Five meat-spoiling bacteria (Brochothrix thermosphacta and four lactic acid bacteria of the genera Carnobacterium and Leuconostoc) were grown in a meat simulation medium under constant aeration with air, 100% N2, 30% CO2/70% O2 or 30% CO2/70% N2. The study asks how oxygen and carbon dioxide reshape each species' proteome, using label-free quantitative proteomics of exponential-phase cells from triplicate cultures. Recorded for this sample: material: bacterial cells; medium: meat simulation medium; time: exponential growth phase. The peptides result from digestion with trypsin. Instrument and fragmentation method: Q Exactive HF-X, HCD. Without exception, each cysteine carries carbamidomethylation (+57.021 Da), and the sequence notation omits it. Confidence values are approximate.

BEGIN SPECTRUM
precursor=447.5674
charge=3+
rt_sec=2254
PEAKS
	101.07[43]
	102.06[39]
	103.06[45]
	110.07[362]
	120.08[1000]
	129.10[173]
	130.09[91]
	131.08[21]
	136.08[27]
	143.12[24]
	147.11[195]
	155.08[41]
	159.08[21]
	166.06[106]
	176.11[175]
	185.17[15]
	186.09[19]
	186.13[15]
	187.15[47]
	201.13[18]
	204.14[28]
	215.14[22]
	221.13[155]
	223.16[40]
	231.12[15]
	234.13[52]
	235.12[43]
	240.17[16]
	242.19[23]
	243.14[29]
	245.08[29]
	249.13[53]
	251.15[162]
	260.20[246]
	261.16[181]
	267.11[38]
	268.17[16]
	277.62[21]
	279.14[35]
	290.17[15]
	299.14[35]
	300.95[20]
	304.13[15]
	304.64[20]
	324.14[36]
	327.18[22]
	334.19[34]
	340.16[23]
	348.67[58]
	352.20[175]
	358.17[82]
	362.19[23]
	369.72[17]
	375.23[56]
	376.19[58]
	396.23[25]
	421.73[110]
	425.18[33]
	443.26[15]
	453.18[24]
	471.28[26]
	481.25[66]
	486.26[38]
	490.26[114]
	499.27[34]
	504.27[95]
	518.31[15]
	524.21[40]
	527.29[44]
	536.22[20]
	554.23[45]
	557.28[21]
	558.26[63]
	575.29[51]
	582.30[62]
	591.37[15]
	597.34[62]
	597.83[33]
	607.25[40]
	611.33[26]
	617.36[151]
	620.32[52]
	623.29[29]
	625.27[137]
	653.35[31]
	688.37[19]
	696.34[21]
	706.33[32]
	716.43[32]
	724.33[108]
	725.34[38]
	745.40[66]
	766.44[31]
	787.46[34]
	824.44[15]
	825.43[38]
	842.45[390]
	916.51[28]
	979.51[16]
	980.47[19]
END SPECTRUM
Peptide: TGEHEAVLEDLK (secure, 99%)
Modified residues: none
Elemental formula: C57H93N15O22
Error: +13.7 ppm
Bonds covered: 11 of 11
Protein match: Deoxyribose-phosphate aldolase (deoC, A0AAW9K315)
Residues the ladder does not order: none
Fragment annotation:
| m/z | ion |
|---|---|
| 110.07 | imm(H) |
| 260.20 | y2+ |
| 147.11 | y1+ |
| 129.10 | y1-H2O+ |
| 617.36 | y5+ |
| 625.27 | b6+ |
| 724.33 | b7+ |
| 504.27 | y4+ |
| 130.09 | y1-NH3+ |
| 358.17 | LED internal |
| 375.23 | y3+ |
| 620.32 | y11++ |
| 554.23 | b5+ |
| 527.29 | y9++ |
| 607.25 | b6-H2O+ |
| 102.06 | imm(E) |
| 486.26 | y4-H2O+ |
| 324.14 | GEH internal |
| 787.46 | y7+ |
| 425.18 | b4+ |
| 706.33 | b7-H2O+ |
| 716.43 | y6+ |
| 916.51 | y8+ |
| 453.18 | GEHE internal |
| 242.19 | y2-H2O+ |
| 131.08 | a2+ |
| 159.08 | b2+ |
| 277.62 | b5++ |
| 696.34 | a7+ |
| 536.22 | b5-H2O+ |
| 304.13 | b6-H2O++ |
Further peaks fit a co-eluting peptide: FTIHPGIQADGGK [z=3] - y2+ 204.14, b2+ 249.13, y3+ 261.16, y4+ 376.19, b4+ 499.27, y6+ 575.29, b6+ 653.35, y7+ 688.37, y8+ 745.40, b7+ 766.44, y9+ 842.45, y10+ 979.51